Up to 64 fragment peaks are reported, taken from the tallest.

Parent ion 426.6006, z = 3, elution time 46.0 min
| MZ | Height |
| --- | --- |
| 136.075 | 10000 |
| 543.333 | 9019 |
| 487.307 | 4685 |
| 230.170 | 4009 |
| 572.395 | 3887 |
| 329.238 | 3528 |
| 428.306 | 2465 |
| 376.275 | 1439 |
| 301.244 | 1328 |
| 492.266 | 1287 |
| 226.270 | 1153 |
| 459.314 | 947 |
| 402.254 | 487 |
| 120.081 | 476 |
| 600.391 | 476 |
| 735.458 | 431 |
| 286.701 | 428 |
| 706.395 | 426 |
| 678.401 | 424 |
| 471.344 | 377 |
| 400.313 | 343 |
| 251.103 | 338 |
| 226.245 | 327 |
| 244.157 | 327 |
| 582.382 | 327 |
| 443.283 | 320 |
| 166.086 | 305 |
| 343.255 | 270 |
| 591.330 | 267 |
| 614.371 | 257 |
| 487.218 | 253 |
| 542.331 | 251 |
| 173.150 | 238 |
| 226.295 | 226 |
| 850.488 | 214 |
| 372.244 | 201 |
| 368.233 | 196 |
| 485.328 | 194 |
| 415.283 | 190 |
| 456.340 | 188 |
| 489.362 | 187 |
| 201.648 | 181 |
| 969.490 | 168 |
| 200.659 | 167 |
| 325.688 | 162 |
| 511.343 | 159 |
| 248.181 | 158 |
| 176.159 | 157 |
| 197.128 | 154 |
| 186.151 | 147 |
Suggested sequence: [+229.1629]-VVDYLT[-18.0106]K[+229.1629] (very likely, 90%)
Modified residues: a TMT 6/10/11-plex tag on the N-terminus, dehydration on T6 and a TMT 6/10/11-plex tag on K7
Chemical formula: C55[13C]8H102N10[15N]2O15
Monoisotopic mass: 1276.7797 Da
Matched intensity: 72%
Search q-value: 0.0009
From protein: 5'-nucleotidase domain-containing protein 1 (NT5DC1, Q5TFE4)
Location: 142-148
Measured neutral mass: 1276.780 Da
Peak labels: y1 +K[+229.1629] 376.275, y2 +T[-18.0106] 459.314, y3 +L 572.395, y3^2+ 286.701, y4 +Y 735.458, y4^2+ 368.233, y5 +D 850.488, b1 +[+229.1629]-V 329.238, b2 +V 428.306, b3 +D 543.333, b4 +Y 706.395, a1 301.244, a2 400.313, a4 678.401, int. LT[-18.0106] 197.128, imm. Y 136.075, cleaved tag 230.170

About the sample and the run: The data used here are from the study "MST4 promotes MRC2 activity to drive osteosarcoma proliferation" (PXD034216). Species sampled: Homo sapiens. Experimental condition: strain: SaOS-2; material: osteosarcoma cells; tmt mix: MST4 overexpression and empty vector control, three replicates each. Digested with trypsin. Instrument: Orbitrap Fusion; fragmentation: HCD.